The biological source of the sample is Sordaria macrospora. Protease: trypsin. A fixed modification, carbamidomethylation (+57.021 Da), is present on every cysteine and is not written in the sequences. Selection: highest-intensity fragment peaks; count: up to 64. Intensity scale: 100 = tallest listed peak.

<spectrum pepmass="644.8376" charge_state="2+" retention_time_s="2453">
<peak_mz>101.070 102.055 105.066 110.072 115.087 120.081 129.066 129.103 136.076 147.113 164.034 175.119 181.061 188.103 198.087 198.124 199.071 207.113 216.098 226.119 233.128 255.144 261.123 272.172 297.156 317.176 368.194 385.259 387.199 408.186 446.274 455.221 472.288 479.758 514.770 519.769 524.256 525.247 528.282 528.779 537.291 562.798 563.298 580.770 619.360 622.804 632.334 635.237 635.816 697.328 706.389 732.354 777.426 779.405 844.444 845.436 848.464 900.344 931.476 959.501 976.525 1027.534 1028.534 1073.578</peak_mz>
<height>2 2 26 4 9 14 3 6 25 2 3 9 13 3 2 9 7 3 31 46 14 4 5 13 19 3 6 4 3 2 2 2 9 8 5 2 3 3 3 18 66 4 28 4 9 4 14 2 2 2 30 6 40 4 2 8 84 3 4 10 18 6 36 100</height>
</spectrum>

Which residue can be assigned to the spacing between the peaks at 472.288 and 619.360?
Gap: 147.072 | Match: phenylalanine (F) | Residue mass: 147.068

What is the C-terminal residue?
R, arginine.

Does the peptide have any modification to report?
Negative.

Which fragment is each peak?
101.070 [immonium Q], 120.081 [immonium F], 175.119 [y1], 188.103 [a2], 198.087 [b2-H2O], 198.124 [QP-CO internal], 199.071 [b2-NH3], 216.098 [b2], 226.119 [QP internal], 255.144 [y2-NH3], 272.172 [y2], 297.156 [PQA internal], 368.194 [PQAA internal], 385.259 [y3], 472.288 [y4], 479.758 [y9-H2O^2], 528.282 [y10-H2O^2], 528.779 [y10-NH3^2], 537.291 [y10^2], 619.360 [y5], 706.389 [y6], 777.426 [y7], 848.464 [y8], 959.501 [y9-NH3], 976.525 [y9], 1073.578 [y10]

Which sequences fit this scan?
SQPQAASFSLPR
Reliability: secure, 99%

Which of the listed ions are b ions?
b2.